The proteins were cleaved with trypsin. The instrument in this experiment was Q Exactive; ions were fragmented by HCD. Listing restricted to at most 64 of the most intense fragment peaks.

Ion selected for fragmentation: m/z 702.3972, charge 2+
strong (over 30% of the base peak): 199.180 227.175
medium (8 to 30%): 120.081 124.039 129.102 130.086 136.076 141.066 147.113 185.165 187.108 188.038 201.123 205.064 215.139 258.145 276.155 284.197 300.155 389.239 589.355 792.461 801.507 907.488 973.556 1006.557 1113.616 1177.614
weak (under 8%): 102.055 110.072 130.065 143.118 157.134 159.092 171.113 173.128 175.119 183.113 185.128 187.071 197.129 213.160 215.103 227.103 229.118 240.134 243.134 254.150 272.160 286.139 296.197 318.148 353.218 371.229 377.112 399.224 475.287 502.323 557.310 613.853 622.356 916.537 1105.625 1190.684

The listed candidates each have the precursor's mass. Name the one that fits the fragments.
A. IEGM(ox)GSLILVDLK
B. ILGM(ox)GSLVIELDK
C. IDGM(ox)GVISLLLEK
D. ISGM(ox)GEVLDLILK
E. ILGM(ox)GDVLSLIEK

E; ILGM(ox)GDVLSLIEK. Count of matched b and y ions: 3 for A, 6 for B, 6 for C, 3 for D and 11 for E.

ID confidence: 0.99
Assignments: 147.113 y1+, 276.155 y2+, 389.239 y3+, 502.323 y4+, 589.355 y5+, 801.507 y7+, 916.537 y8+, 973.556 y9+, 1177.614 y11+, 227.175 b2+, 284.197 b3+, 129.102 y1-H2O+, 130.086 y1-NH3+, 258.145 y2-H2O+, 371.229 y3-H2O+, 1113.616 y11-CH4SO+, 199.180 a2+, 143.118 int(LG-CO), 171.113 int(LG), 173.128 int(LS-CO), 183.113 int(LS-H2O), 185.165 int(VL-CO), 187.108 int(DV-CO), 201.123 int(LS), 205.064 int(GM(ox)), 213.160 int(VL), 215.103 int(DV), 215.139 int(IE-CO), 243.134 int(IE), 318.148 int(LGM(ox)), 377.112 int(GM(ox)GD), 102.055 E immonium